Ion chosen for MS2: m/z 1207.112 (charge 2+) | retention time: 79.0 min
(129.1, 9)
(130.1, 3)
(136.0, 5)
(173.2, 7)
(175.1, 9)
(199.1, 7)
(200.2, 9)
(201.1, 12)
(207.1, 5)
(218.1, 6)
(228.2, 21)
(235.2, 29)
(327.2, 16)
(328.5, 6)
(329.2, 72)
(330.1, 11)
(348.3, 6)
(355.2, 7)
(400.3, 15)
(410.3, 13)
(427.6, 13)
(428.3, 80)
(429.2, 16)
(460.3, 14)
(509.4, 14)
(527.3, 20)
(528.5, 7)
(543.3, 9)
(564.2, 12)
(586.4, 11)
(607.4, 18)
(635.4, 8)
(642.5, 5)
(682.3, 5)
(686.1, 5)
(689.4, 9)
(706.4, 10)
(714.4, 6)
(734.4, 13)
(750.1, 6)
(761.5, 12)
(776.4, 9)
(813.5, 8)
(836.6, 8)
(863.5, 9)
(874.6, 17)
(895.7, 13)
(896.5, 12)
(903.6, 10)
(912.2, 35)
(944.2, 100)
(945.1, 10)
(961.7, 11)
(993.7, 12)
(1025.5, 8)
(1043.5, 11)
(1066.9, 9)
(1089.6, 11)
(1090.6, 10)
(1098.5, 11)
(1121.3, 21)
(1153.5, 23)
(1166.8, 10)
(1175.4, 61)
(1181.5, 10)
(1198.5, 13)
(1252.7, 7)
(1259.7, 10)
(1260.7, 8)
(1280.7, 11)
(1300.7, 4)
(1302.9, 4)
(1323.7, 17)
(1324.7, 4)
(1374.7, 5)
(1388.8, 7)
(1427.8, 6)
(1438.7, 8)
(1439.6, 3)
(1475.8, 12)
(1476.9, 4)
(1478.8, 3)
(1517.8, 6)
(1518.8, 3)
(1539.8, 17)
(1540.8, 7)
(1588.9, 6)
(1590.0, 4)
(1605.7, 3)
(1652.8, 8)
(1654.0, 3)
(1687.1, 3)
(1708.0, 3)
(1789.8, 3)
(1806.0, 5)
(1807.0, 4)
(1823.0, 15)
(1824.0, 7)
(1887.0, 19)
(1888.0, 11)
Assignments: y1-H2O (129.1) | a2 (173.2) | y2-H2O (200.2) | b2 (201.1) | y2 (218.1) | b3 (329.2) | a4 (400.3) | b4-H2O (410.3) | b4 (428.3) | b4 isotope (429.2) | y4 (460.3) | b5-H2O (509.4) | b5 (527.3) | b5 isotope (528.5) | y5 or b6-NH3 (607.4) | y6-NH3 (689.4) | y6 (706.4) | b7 (761.5) | b8 (874.6) | y15++ (895.7) | y7 (896.5) | y16++ (944.2) | y17++ (993.7) | y8 (1025.5) | y9 (1153.5) | y10 (1252.7) | y11 (1323.7) | y11 isotope (1324.7) | b13 (1388.8) | y12 (1438.7) | y12 isotope (1439.6) | b14 (1517.8) | b14 isotope (1518.8) | y13 (1539.8) | y13 isotope (1540.8) | y14 (1652.8) | y14 isotope (1654.0) | b15 (1708.0) | b16 (1807.0) | y16 (1887.0) | y16 isotope (1888.0)
Peptide: TVQVVPHITDAVQEW[Trp->Kynurenin]VM[Oxidation]NQAK, probability 90%
Mods: oxidation to kynurenine on W15 and oxidation on M17
Explained intensity: 52%
Cleavages seen: 17 of 20
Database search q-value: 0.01
Organism: Homo sapiens
Measured neutral mass: 2412.209 Da
Residues the ladder does not order: T1-V2, N18-Q19, A20-K21

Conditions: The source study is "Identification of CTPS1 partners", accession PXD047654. Sampled organism(s): Homo sapiens. Sample details: strain: HEK293T; material: cells; extract: GFP-Trap immunoprecipitate, on-bead tryptic digest. The proteins had been digested by trypsin. Spectra were recorded on Orbitrap Fusion using HCD fragmentation. Low-resolution MS/MS; allow 0.5 m/z on fragment masses.